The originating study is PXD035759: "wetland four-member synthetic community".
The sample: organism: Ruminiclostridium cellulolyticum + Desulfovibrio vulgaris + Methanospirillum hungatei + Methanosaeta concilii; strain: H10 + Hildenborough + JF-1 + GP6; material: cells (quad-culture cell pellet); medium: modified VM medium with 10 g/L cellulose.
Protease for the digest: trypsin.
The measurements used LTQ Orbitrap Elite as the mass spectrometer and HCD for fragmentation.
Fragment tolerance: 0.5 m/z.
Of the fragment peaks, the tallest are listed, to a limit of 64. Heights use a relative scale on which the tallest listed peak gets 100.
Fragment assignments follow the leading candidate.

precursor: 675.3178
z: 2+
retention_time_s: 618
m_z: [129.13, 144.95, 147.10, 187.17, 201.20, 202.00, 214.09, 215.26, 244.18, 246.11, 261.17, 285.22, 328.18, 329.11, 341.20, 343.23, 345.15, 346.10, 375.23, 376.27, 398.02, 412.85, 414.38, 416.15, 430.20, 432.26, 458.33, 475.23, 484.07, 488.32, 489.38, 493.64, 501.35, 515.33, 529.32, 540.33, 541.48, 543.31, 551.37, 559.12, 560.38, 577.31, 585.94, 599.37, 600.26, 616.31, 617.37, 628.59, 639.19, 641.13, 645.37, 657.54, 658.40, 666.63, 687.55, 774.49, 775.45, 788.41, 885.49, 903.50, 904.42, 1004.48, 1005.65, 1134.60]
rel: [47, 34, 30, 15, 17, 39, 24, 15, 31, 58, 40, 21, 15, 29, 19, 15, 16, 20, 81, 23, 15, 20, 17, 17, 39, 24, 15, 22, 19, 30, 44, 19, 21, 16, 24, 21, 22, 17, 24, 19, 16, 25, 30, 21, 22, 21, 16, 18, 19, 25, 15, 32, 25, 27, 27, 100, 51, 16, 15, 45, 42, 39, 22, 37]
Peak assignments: 147.10 (y1) | 261.17 (y2) | 375.23 (y3) | 488.32 (y4) | 616.31 (y5) | 687.55 (y6) | 774.49 (y7) | 903.50 (y8) | 1004.48 (y9) | 144.95 (b2) | 346.10 (b4) | 129.13 (y1-H2O) | 244.18 (y2-NH3) | 599.37 (y5-NH3) | 885.49 (y8-H2O) | 214.09 (b3-H2O) | 328.18 (b4-H2O) | 329.11 (b4-NH3) | 430.20 (b5-NH3) | 645.37 (b7-H2O) | 666.63 (parent-H2O++) | 376.27 (y3 13C) | 775.45 (y7 13C) | 1005.65 (y9 13C)
Best candidate: GSSNTESAQLNNK, 0.99
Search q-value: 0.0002
Source protein: Translation initiation factor IF-2 (infB, B8I6E7)
Position in protein: 213-225
Measured neutral mass: 1348.621 Da
Residues whose order the peaks leave open: G1-S2, S3-N4